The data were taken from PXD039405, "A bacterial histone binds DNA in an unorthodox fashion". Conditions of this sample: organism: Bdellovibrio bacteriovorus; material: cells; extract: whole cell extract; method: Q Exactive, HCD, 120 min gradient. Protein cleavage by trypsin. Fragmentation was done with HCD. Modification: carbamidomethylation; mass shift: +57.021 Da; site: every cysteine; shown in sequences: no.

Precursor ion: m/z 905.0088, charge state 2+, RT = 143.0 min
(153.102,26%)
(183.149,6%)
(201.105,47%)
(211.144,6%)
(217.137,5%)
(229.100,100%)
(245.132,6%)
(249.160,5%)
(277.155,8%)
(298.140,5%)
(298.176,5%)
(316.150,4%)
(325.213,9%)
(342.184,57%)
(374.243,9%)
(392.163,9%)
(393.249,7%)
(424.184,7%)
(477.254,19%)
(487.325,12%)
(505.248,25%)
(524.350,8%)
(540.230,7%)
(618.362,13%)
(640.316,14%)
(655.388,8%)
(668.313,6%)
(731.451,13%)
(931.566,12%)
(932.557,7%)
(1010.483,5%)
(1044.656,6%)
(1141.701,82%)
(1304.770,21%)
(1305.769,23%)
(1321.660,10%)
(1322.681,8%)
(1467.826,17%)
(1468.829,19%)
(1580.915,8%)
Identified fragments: y4+ 374.243, y5+ +L 487.325, y6+ +M 618.362, y7+ +L 731.451, y9+ +SI 931.566, y10+ +L 1044.656, y11+ +P 1141.701, y12+ +Y 1304.770, y13+ +Y 1467.826, y14+ +I 1580.915, b2+ +PM 229.100, b3+ +I 342.184, b4+ +Y 505.248, b5+ +Y 668.313, b11+ 1322.681, a2+ 201.105, a4+ 477.254, a5+ 640.316, int. PL-CO 183.149, int. PL 211.144, int. MI-CO 217.137, int. MI 245.132, int. IY-CO 249.160, int. IY 277.155, int. PLS 298.176, int. PLSILM 655.388, y12+ iso1 1305.769, y13+ iso1 1468.829
Putative IDs:
1. PMIYYPLSILMLGGIK (99%)
Modified residues: none; Elemental formula: C87H141N17O20S2; Monoisotopic mass: 1807.9980 Da; Error: +2.8 ppm; Bond coverage: 10 of 15; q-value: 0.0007; Precursor neutral mass: 1808.003 Da; Stretches of unproven order: P1-M2, S8-I9, G13-K16